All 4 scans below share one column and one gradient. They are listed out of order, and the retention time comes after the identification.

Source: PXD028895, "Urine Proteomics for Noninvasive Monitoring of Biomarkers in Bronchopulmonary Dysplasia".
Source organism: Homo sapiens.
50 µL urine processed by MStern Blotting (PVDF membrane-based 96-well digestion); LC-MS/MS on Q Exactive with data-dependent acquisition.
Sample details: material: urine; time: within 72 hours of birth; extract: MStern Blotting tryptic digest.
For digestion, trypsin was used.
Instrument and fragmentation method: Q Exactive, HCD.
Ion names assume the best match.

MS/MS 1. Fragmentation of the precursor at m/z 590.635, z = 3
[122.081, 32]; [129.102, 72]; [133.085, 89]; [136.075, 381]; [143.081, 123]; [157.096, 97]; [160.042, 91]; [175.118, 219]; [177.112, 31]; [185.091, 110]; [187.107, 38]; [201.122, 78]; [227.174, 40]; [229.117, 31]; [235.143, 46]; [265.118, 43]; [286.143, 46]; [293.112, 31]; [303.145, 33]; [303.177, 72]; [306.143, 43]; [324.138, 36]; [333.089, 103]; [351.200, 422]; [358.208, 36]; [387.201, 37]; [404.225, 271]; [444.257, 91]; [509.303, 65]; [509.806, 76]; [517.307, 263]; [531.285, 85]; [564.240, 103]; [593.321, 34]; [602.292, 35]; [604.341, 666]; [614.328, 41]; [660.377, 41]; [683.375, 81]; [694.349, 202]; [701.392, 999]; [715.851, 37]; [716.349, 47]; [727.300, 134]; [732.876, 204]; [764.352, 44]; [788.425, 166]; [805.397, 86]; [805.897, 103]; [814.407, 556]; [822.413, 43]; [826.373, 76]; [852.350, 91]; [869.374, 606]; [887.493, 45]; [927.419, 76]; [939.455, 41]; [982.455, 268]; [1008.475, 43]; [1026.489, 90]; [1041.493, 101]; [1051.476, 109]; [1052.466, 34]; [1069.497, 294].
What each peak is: 175.118 is y1 +R, 303.177 is y2 +Q, 404.225 is y3 +T, 517.307 is y4 +I, 604.341 is y5 +S, 701.392 is y6 +P, 351.200 is y6^2+, 788.425 is y7 +S, 732.876 is y12^2+, 814.407 is y13^2+ +Y, 143.081 is b1 +[Carbamyl]-V, 306.143 is b2 +Y, 869.374 is b6, 982.455 is b7 +L, 1069.497 is b8 +S, 387.201 is y3-17, 683.375 is y6-18, 805.397 is y13-18^2+, 805.897 is y13-17^2+, 852.350 is b6-17, 1051.476 is b8-18, 1052.466 is b8-17, 1041.493 is a8, 157.096 is int SP-28, 185.091 is int SP, 201.122 is int LS, 229.117 is int DL, 564.240 is int YRED, 136.075 is immonium Y
Assignment: [Carbamyl]-VYYREDLSPSITQR
Conf.: 85%
Other contenders: n/a
Recorded at 36.2 min

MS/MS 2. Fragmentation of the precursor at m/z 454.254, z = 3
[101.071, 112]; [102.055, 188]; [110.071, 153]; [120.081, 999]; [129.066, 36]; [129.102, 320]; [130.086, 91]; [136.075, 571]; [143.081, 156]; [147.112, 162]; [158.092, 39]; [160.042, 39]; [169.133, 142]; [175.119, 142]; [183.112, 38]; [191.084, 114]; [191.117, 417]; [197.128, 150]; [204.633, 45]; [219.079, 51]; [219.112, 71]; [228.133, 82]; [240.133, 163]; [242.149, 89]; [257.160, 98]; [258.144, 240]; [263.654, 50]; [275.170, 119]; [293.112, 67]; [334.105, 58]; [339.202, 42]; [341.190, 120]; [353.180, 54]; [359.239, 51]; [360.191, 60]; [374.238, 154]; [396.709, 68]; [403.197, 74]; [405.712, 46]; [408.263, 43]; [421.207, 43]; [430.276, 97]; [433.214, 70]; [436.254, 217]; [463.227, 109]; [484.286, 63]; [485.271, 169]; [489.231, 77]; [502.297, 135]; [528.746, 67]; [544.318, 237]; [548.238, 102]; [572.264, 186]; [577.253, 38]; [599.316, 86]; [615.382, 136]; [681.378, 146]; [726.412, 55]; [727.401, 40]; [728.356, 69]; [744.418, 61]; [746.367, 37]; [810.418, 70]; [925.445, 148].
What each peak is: 147.112 is y1 +K, 275.170 is y2 +Q, 374.238 is y3 +V, 502.297 is y4 +Q, 615.382 is y5 +L, 744.418 is y6 +E, 258.144 is b2 +EK, 746.367 is b6, 129.102 is y1-18, 130.086 is y1-17, 257.160 is y2-18, 484.286 is y4-18, 485.271 is y4-17, 726.412 is y6-18, 727.401 is y6-17, 240.133 is b2-18, 436.254 is b4-18, 599.316 is b5-18, 728.356 is b6-18, 102.055 is a1, 360.191 is int PVY, 489.231 is int PVYE, 101.071 is immonium Q, 136.075 is immonium Y
Assignment: EKPVYELQVQK
Conf.: 99%
Other contenders: n/a
Recorded at 22.3 min

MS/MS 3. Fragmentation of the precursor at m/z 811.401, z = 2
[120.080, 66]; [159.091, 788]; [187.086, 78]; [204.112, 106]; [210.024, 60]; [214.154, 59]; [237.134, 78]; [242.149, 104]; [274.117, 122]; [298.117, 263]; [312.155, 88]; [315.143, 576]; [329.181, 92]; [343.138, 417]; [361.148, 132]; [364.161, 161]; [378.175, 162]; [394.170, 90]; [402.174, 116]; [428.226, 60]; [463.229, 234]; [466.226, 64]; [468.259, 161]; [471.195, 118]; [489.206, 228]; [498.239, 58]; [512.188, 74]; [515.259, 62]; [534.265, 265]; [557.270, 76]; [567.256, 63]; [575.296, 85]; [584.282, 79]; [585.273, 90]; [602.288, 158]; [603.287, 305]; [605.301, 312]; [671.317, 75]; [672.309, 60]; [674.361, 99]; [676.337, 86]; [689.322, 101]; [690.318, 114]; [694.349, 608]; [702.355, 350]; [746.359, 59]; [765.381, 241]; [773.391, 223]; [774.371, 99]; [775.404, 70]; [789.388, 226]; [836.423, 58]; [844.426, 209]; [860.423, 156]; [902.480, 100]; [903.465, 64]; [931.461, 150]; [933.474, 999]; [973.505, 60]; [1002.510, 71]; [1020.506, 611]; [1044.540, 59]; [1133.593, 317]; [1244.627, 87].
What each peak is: 468.259 is y5, 694.349 is y7 +PE, 765.381 is y8 +A, 836.423 is y9 +A, 933.474 is y10 +P, 1020.506 is y11 +S, 1133.593 is y12 +L, 361.148 is b3 +SSW, 489.206 is b4 +Q, 602.288 is b5 +L, 689.322 is b6 +S, 676.337 is y7-18, 1244.627 is y13-17, 343.138 is b3-18, 471.195 is b4-18, 584.282 is b5-18, 671.317 is b6-18, 214.154 is int QL-28, 237.134 is int HV, 242.149 is int QL, 274.117 is int SW, 315.143 is int WQ, 329.181 is int QLS, 364.161 is int PEH, 402.174 is int SWQ, 428.226 is int WQL, 463.229 is int PEHV, 466.226 is int PAAPE, 515.259 is int SWQL, 534.265 is int PEHVA, 603.287 is int PAAPEH, 605.301 is int PEHVAA, 159.091 is immonium W
Assignment: SSWQLSPAAPEHVAAA
Conf.: 99%
Other contenders: n/a
Recorded at 34.8 min

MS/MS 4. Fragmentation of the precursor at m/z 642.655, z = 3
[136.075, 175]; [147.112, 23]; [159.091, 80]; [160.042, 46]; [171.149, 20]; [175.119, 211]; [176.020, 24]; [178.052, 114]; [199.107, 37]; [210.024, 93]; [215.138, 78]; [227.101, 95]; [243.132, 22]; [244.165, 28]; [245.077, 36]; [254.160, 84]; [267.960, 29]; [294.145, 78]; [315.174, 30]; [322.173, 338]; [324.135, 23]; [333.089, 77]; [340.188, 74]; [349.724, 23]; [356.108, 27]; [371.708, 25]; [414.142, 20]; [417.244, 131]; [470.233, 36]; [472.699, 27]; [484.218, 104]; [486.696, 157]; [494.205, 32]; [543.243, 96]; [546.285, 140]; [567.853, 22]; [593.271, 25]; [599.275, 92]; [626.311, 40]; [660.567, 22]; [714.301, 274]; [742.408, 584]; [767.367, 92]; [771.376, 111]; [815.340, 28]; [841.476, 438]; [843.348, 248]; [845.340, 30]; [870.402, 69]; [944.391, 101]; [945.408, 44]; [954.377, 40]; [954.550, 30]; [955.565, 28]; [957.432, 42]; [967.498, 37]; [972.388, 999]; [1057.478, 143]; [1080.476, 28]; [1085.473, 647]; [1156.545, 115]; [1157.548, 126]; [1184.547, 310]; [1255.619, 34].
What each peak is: 175.119 is y1 +R, 417.244 is y3 +LE, 546.285 is y4 +E, 322.173 is y5^2+ +P, 742.408 is y6 +V, 371.708 is y6^2+, 841.476 is y7 +V, 954.550 is y8 +L, 254.160 is b2 +RP, 470.233 is b4 +SE, 599.275 is b5 +E, 714.301 is b6 +D, 843.348 is b7 +E, 972.388 is b8 +E, 486.696 is b8^2+, 1085.473 is b9 +L, 543.243 is b9^2+, 1184.547 is b10 +V, 626.311 is y5-17, 954.377 is b8-18, 944.391 is a8, 1057.478 is a9, 1156.545 is a10, 199.107 is int PE-28, 215.138 is int EL-28, 227.101 is int PE, 243.132 is int EL, 245.077 is int ED, 340.188 is int PEL, 1157.548 is a10 isotope
Assignment: RPSEEDEELVVPELER
Conf.: 99%
Other contenders: n/a
Recorded at 36.2 min